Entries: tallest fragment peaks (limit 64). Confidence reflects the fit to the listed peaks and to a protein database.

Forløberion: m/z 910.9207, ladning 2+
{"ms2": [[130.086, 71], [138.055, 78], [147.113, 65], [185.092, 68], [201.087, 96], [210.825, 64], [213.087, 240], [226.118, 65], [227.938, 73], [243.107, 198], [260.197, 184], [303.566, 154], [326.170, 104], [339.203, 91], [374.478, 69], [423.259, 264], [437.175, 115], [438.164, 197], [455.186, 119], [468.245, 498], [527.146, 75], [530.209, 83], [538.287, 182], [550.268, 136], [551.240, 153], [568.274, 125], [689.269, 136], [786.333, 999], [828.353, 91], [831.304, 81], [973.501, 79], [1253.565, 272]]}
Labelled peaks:
147.113: y(1)
260.197: y(2)
423.259: y(3)
538.287: y(4)
689.269: y(5)
786.333: y(6)
1253.565: y(10)
243.107: b(2)
455.186: b(4)
568.274: b(5)
130.086: y(1)-NH3
437.175: b(4)-H2O
438.164: b(4)-NH3
550.268: b(5)-H2O
551.240: b(5)-NH3
185.092: int. PD-CO
213.087: int. PD
226.118: int. PQ
326.170: int. PDI
339.203: int. IPQ
468.245: int. PQLE
527.146: int. PC(triox)DY
Sequences that fit:
* QNPDIPQLEPC(triox)DYLK: 90%
Formula: C78H121N19O29S | Theoretical neutral mass: 1819.8298 Da | Error: -1.6 ppm | Intensity explained: 83% | Bond coverage: 9 of 14 | From protein: Peroxisomal bifunctional enzyme (EHHADH, A0AAA9SND8) | Organism: Bos taurus | Observed mass: 1819.827 Da | Stretches of unproven order: Q1-N2, P3-D4, P6-E9

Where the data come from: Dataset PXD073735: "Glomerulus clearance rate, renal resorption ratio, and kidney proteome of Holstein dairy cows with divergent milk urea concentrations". Sample from Bos taurus. Sample details: strain: German Holstein; material: kidney cortex and medulla; medium: total mixed ration, 15% crude protein. Proteolytic enzyme: trypsin. Instrument used: Q Exactive HF.